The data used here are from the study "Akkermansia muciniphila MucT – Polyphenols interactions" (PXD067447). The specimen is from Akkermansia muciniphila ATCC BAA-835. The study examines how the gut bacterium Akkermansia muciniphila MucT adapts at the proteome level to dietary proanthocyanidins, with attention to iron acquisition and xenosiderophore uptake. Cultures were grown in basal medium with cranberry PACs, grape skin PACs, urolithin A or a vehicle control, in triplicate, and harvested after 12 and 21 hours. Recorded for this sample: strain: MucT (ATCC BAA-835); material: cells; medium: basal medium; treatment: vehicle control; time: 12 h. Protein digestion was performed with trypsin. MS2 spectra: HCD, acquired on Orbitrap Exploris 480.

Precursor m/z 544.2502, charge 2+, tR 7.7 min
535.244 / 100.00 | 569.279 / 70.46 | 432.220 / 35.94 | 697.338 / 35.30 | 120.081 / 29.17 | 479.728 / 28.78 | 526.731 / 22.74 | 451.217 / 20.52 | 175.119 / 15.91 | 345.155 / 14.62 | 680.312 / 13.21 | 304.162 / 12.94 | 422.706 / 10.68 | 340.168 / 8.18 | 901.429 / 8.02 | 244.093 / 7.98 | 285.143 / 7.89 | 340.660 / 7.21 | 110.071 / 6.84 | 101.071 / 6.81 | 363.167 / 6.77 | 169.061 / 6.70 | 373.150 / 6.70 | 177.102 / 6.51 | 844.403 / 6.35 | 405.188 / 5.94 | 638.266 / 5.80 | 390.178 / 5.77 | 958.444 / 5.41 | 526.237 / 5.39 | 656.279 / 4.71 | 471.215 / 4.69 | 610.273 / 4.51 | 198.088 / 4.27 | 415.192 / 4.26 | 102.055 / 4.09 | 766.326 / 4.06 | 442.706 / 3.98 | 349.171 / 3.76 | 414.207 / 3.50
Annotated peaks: y1 at 175.119; y2 at 304.162; y3 at 432.220; y4 at 569.279; y4++ at 285.143; y5 at 697.338; y5++ at 349.171; y6 at 844.403; y6++ at 422.706; y7 at 901.429; y7++ at 451.217; y8 at 958.444; y8++ at 479.728; b3 at 244.093; b6 at 656.279; y3-H2O at 414.207; y3-NH3 at 415.192; y5-NH3 at 680.312; y5-H2O++ at 340.168; y5-NH3++ at 340.660; y7-NH3++ at 442.706; y8-NH3++ at 471.215; b2-H2O at 169.061; b4-H2O at 373.150; b6-H2O at 638.266; b7-H2O at 766.326; a1 at 102.055; prec-H2O++ at 535.244; int(GGFQ) at 390.178; immonium Q at 101.071; immonium H at 110.071; immonium F at 120.081
Best hit: EGGFQHQER
ID confidence: 0.99
Mods: none | Formula: C45H66N16O16 | Precursor mass error: +1.4 ppm | Intensity explained: 88% | Bond coverage: 8 of 8 | Protein's organism: Akkermansia muciniphila | Precursor neutral mass: 1086.486 Da | Stretches of unproven order: none